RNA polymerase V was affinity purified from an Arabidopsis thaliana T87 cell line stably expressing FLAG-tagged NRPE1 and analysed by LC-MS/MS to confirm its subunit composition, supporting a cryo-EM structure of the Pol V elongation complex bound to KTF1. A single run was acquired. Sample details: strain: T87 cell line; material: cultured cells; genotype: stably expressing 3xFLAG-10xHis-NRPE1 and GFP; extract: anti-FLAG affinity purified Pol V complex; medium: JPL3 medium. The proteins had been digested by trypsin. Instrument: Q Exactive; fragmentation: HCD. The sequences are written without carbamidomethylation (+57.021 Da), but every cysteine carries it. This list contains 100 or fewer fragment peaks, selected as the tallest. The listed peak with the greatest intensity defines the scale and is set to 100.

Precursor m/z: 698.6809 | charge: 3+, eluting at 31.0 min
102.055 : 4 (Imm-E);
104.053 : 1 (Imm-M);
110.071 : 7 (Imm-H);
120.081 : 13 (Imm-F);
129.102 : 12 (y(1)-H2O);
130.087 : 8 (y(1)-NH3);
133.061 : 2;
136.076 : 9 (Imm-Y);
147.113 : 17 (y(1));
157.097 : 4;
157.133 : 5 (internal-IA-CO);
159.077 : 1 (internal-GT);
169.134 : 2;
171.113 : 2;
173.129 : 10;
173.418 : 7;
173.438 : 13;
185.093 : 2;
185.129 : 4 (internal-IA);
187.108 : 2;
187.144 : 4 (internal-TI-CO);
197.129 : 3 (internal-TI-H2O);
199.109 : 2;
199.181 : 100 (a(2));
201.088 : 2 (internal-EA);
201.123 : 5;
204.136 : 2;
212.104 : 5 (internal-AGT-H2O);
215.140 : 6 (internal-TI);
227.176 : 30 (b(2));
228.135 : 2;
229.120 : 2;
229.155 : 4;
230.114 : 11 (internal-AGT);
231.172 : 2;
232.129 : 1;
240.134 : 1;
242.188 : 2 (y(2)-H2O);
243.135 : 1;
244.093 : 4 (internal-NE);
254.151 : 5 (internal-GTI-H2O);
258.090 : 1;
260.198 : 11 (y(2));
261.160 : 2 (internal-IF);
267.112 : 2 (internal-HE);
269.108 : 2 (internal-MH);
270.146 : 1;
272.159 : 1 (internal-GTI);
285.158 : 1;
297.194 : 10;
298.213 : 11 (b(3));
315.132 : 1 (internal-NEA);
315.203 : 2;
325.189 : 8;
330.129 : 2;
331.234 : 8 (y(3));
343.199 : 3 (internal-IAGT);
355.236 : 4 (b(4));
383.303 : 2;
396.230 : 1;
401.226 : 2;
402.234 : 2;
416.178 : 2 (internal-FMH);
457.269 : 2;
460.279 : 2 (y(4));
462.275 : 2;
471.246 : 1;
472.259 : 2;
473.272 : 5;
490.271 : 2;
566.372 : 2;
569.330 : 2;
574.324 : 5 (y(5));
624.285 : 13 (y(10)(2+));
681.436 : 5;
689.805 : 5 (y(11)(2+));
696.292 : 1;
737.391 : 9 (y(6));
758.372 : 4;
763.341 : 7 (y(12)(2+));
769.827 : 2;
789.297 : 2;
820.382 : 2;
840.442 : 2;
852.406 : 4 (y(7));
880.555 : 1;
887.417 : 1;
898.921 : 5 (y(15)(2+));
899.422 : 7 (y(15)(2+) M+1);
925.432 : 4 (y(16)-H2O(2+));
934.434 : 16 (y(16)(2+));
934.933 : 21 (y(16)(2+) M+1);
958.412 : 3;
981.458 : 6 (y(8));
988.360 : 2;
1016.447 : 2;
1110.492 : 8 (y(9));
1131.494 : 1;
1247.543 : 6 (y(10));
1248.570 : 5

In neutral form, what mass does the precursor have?
That works out to 2093.021 Da: (m/z − 1.00728) × 3.

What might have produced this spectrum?
LIAGTIFMHEEDYNEALK (99%)